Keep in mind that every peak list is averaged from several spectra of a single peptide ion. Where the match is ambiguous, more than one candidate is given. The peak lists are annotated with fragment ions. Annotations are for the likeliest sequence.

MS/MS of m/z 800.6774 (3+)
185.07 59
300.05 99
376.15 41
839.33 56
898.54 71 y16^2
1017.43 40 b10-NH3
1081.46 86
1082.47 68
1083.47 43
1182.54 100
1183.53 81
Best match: AAIDSM(+15.99)VNDTLM(+15.99)DDDGKADNEK
Match probability: 60%

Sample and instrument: The sample was prepared from Zea mays. How were the ions fragmented? By HCD. Low-resolution MS/MS; allow 0.5 m/z on fragment masses.